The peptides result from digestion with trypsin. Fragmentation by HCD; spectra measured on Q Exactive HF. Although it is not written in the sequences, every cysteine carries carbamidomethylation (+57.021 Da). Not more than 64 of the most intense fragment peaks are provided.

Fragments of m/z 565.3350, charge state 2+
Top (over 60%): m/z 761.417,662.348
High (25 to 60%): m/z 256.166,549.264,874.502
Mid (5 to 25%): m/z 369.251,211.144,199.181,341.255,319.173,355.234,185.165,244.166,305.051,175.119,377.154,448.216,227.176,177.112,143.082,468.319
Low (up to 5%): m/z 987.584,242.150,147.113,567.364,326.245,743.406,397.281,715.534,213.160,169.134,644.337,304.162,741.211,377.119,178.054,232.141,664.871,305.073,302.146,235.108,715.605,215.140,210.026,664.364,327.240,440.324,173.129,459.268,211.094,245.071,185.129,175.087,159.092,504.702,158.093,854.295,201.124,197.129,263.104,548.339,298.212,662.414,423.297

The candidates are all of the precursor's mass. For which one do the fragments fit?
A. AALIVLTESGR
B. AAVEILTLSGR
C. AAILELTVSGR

Choice A (AALIVLTESGR).

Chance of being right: 0.99
Labelled peaks: 761.417 -> y7 | 662.348 -> y6 | 256.166 -> b3 | 549.264 -> y5 | 874.502 -> y8 | 369.251 -> b4 | 199.181 -> internal-LI-28 | 341.255 -> a4 | 319.173 -> y3 | 185.165 -> internal-IV-28 | 175.119 -> y1 | 448.216 -> y4 | 227.176 -> internal-LI | 143.082 -> b2 | 468.319 -> b5 | 987.584 -> y9 | 326.245 -> internal-LIV | 743.406 -> y7-18 | 397.281 -> internal-ALIV | 213.160 -> internal-IV | 644.337 -> y6-18 | 232.141 -> y2 | 302.146 -> y3-17 | 215.140 -> internal-LT | 440.324 -> a5 | 185.129 -> internal-AL | 158.093 -> y1-17 | 197.129 -> internal-LT-18 | 298.212 -> internal-ALI